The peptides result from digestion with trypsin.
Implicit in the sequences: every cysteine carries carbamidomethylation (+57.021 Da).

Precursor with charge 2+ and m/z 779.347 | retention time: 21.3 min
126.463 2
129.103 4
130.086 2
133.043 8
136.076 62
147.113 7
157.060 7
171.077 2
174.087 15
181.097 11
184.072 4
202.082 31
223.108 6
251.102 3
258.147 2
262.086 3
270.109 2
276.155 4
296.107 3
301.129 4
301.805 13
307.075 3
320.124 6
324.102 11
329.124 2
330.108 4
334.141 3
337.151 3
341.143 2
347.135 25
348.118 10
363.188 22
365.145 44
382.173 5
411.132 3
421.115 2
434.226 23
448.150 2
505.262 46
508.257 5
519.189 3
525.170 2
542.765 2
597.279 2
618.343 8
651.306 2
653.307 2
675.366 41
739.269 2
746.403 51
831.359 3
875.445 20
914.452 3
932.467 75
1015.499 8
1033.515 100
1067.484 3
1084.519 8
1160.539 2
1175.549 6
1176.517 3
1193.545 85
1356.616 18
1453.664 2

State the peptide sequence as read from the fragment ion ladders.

The 2+ precursor ion, m/z 779.347, has neutral mass 1556.679 Da.

y series, read from the C-terminus, beginning at water plus a proton (19.018):
y1 147.113: +128.095 = K
y2 276.155: +129.042 = E
y3 363.188: +87.033 = S
y4 434.226: +71.038 = A
y5 505.262: +71.036 = A
y6 618.343: +113.081 = L/I
y7 675.366: +57.023 = G
y8 746.403: +71.037 = A
y9 875.445: +129.042 = E
y10 932.467: +57.022 = G
y11 1033.515: +101.048 = T
y12 1193.545: +160.030 = C(+57.02)
y13 1356.616: +163.071 = Y
How far from the last y ion to MH+? 201.07 = tentatively N + S, order unknown

b fragments, read from the N-terminus, starting with one proton (1.007):
b2 202.082: +201.075 = tentatively N + S, order unknown
b3 365.145: +163.063 = Y
b4 525.170: +160.025 = C(+57.02)

Putting the steps together: <201.075>YCTGEAGLAASEK. This is not a full sequence. L is written for L/I.

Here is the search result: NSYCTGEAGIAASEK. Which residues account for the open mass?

- NS: calculated 201.075, observed 201.075
The whole peptide comes to 1556.678 Da, against 1556.679 measured.

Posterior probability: 0.99
Peaks accounted for: y1 147.113 | y2 276.155 | y3 363.188 | y4 434.226 | y5 505.262 | y6 618.343 | y7 675.366 | y8 746.403 | y9 875.445 | y10 932.467 | y11 1033.515 | y12 1193.545 | y12++ 597.279 | y13 1356.616 | b2 202.082 | b3 365.145 | b4 525.170 | y1-H2O 129.103 | y1-NH3 130.086 | y2-H2O 258.147 | y10-H2O 914.452 | y11-H2O 1015.499 | y11-H2O++ 508.257 | y12-NH3 1176.517 | b2-H2O 184.072 | b3-H2O 347.135 | b3-NH3 348.118 | a2 174.087 | a3 337.151 | internal SY-CO 223.108 | internal SY 251.102 | internal CT 262.086 | internal YC-CO 296.107 | internal YC 324.102 | internal SYC 411.132 | internal CTGE 448.150 | Imm-C(cam) 133.043 | Imm-Y 136.076